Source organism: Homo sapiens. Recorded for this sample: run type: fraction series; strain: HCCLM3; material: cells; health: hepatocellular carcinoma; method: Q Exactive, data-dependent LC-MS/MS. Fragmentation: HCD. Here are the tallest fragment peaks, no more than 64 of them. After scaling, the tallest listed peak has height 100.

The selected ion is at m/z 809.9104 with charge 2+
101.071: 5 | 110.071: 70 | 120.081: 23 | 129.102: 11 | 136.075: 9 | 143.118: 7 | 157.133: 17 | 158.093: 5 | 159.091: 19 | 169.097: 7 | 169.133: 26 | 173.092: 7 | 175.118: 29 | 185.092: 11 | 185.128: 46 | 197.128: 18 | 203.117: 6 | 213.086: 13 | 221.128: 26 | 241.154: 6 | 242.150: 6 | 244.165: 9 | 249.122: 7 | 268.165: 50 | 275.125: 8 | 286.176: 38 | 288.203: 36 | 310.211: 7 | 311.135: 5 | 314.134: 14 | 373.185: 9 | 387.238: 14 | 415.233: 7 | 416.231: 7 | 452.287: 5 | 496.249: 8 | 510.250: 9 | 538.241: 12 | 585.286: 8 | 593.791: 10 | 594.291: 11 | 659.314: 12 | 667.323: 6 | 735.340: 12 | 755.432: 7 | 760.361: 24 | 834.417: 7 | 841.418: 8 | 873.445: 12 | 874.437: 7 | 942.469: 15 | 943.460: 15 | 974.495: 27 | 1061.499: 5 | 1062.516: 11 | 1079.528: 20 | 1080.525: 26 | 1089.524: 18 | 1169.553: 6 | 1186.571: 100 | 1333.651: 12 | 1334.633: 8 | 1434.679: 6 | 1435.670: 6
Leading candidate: IATFPDTLTYSAYR - 99%
Chemical formula: C75H111N17O23 | Theoretical neutral mass: 1617.8039 Da | Share of listed intensity explained: 55% | Bonds covered: 10 of 13 | Protein match: Integrin alpha-6 (ITGA6, P23229) | Residues: 740-753 | Organism: Homo sapiens | Residues the ladder does not order: I1-A2, S11-Y13
Fragment annotation:
* 120.08 = immonium F
* 136.08 = immonium Y
* 157.13 = a_2
* 158.09 = y_1-NH3
* 173.09 = internal AT
* 175.12 = y_1
* 185.09 = internal PD-CO
* 185.13 = b_2
* 213.09 = internal PD
* 221.13 = internal TF-CO
* 249.12 = internal TF
* 268.17 = b_3-H2O
* 286.18 = b_3
* 314.13 = internal PDT
* 415.23 = b_4-H2O
* 496.25 = y_4
* 593.79 = y_10^2
* 594.29 = y_10^2+i
* 659.31 = y_5
* 667.32 = y_11^2
* 760.36 = y_6
* 873.45 = y_7
* 974.50 = y_8
* 1089.52 = y_9
* 1169.55 = y_10-NH3
* 1186.57 = y_10
* 1333.65 = y_11
* 1434.68 = y_12